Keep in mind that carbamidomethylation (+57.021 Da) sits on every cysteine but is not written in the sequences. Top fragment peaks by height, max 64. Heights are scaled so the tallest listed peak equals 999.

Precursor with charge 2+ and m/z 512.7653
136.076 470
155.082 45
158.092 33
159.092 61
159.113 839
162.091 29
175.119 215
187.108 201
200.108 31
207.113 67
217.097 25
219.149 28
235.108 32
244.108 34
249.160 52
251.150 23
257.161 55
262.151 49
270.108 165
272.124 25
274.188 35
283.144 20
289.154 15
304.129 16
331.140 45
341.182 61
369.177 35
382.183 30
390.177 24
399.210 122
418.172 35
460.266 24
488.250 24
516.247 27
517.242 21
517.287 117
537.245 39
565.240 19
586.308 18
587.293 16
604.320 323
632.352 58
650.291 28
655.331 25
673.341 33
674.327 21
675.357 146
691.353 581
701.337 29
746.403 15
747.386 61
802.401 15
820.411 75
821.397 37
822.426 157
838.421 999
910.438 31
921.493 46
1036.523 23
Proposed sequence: SVFSSGWVR [secure, 99%]
Mods: none
Calculated mass: 1023.5138 Da
Error: +2.2 ppm
Explained intensity: 66%
Backbone bonds with an ion: 7 of 8
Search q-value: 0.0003
Protein match: Peptide-N4-(N-acetyl-beta-glucosaminyl)asparagine amidase A (KK1_035809, A0A151RJN9)
Position in protein: 402-410
Species: Cajanus cajan
Measured neutral mass: 1023.516 Da
Residues whose order the peaks leave open: S1-V2
Annotated peaks: 158.092 (y1-NH3), 159.092 (imm(W)), 159.113 (a2), 175.119 (y1), 187.108 (b2), 207.113 (int FS-CO), 217.097 (int FS-H2O), 235.108 (int FS), 244.108 (int GW), 257.161 (y2-NH3), 274.188 (y2), 331.140 (int SGW), 418.172 (int SSGW), 460.266 (y3), 517.287 (y4), 586.308 (y5-H2O), 587.293 (y5-NH3), 604.320 (y5), 673.341 (y6-H2O), 674.327 (y6-NH3), 691.353 (y6), 820.411 (y7-H2O), 821.397 (y7-NH3), 838.421 (y7)

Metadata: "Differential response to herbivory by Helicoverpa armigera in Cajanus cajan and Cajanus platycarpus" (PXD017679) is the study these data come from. Biological source: Cajanus cajan. Sample details: material: leaf. The protein sample was treated with trypsin for digestion. Data were collected on Q Exactive HF.